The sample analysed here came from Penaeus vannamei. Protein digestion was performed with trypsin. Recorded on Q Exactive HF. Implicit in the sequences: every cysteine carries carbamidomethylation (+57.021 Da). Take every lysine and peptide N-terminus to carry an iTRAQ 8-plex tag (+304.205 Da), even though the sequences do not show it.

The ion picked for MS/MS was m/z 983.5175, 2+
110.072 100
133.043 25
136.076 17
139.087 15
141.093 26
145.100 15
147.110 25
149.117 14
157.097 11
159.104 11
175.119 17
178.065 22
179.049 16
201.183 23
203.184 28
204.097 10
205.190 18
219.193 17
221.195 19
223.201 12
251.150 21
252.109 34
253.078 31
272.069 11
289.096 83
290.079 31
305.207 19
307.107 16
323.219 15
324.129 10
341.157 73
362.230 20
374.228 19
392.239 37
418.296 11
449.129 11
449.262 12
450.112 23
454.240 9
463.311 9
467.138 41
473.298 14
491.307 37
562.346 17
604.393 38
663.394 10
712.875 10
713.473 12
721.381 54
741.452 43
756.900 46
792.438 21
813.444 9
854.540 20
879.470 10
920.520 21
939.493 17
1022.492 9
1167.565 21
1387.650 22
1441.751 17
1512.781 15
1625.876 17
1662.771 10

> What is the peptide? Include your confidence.
SVLHLTQENDALHNA
Assignment confidence: 99%

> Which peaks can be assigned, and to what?
110.072	imm(H)
204.097	y2
324.129	y3-NH3
341.157	y3
392.239	b1
454.240	y4
463.311	a2
473.298	b2-H2O
491.307	b2
604.393	b3
712.875	b10-NH3++
721.381	b10++
741.452	b4
756.900	b11++
813.444	b12++
854.540	b5
1441.751	b10
1512.781	b11
1625.876	b12

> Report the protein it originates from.
Serpin 3 (A0A0A0U6U7), residues 92 to 106 (not unique: other genes encoding it, 1).

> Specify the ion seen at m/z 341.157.
Peak at m/z 341.157, assigned y3: the last 3 residues (HNA), charge 1+.